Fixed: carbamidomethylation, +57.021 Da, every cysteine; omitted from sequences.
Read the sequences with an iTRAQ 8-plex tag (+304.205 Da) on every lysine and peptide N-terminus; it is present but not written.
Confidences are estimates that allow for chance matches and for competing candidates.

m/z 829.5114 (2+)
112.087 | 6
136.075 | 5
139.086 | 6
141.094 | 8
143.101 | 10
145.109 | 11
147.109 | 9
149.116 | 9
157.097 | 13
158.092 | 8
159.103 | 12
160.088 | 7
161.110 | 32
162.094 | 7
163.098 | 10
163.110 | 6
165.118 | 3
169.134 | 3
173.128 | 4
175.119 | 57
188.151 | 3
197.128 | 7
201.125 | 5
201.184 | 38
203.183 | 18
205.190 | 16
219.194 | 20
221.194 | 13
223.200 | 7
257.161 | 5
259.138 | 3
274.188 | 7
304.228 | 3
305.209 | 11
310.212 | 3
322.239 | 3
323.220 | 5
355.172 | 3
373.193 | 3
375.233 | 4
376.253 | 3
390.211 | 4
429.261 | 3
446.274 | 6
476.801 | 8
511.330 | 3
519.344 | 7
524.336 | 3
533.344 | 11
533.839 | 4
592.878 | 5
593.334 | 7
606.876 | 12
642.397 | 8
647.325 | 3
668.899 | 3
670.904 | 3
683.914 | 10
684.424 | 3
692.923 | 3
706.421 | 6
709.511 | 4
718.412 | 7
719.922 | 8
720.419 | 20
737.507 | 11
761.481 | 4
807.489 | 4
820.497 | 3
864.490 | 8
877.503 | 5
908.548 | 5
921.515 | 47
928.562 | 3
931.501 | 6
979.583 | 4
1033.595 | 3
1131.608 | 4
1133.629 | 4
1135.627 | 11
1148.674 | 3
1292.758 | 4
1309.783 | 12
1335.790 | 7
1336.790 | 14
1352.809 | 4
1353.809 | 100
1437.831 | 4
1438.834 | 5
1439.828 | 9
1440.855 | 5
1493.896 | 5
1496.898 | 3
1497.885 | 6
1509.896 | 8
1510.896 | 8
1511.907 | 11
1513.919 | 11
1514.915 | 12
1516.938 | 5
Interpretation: KGGTLFATVR
How sure: confident
Molecular formula: C61[13C]14H128N20[15N]2O19
Precursor mass error: -3.3 ppm
Cleavages seen: 8 of 9
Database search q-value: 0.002
Measured neutral mass: 1657.008 Da
Residues the ladder does not order: G3-T4
Labelled peaks: R-17 immonium 112.087, y(1)-17 158.092, y(1) 175.119, y(2)-17 257.161, y(2) 274.188, tag ion 305.209, y(3) 375.233, y(4) 446.274, b(5)-18^2 524.336, b(5)^2 533.344, y(5) 593.334, b(6)^2 606.876, b(7)^2 642.397, b(8)-18^2 683.914, b(8)^2 692.923, y(6) 706.421, a(1) 709.511, b(1) 737.507, precursor-18^2 820.497, y(8) 864.490, y(9) 921.515

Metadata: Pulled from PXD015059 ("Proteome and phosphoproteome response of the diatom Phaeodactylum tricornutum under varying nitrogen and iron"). Organism(s): Phaeodactylum tricornutum. Sample details: material: cells. The digestion used trypsin. MS used: LTQ Orbitrap Velos.